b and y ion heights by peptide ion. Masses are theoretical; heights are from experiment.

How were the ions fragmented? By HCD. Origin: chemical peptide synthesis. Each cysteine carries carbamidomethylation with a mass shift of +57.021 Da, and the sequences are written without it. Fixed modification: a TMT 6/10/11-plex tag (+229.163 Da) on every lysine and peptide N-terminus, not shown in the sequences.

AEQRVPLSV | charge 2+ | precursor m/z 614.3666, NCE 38
118.086 | 4 "y1"
205.118 | 25 "y2"
301.207 | 23 "b1"
318.202 | 4 "y3"
357.708 | 100 "b4^2"
407.243 | 22 "b5^2"
415.255 | 25 "y4"
430.250 | 43 "b2"
455.769 | 14 "b6^2"
512.311 | 25 "b7^2"
514.324 | 4 "y5"
555.827 | 29 "b8^2"
558.308 | 10 "b3"
670.425 | 4 "y6"
714.410 | 5 "b4"
798.483 | 19 "y7"
813.478 | 3 "b5"
927.526 | 6 "y8"

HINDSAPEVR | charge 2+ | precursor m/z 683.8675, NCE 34
175.119 | 34 "y1"
274.187 | 100 "y2"
367.229 | 53 "b1"
398.711 | 2 "b5^2"
434.230 | 4 "b6^2"
480.313 | 23 "b2"
500.283 | 13 "y4"
547.277 | 5 "b8^2"
571.320 | 6 "y5"
594.356 | 7 "b3"
658.352 | 80 "y6"
709.383 | 66 "b4"
773.379 | 6 "y7"
796.415 | 11 "b5"
867.452 | 41 "b6"
887.422 | 26 "y8"
1000.506 | 40 "y9"
1093.548 | 44 "b8"
1192.616 | 14 "b9"

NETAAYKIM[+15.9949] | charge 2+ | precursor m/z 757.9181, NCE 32
166.053 | 1 "y1"
344.213 | 17 "b1"
473.256 | 35 "b2"
574.303 | 21 "b3"
618.853 | 100 "b7^2"
636.395 | 6 "y3"
645.341 | 26 "b4"
675.395 | 94 "b8^2"
716.378 | 38 "b5"
799.459 | 6 "y4"
870.496 | 7 "y5"
879.441 | 29 "b6"
941.533 | 5 "y6"
1042.580 | 7 "y7"
1171.623 | 3 "y8"
1236.699 | 2 "b7"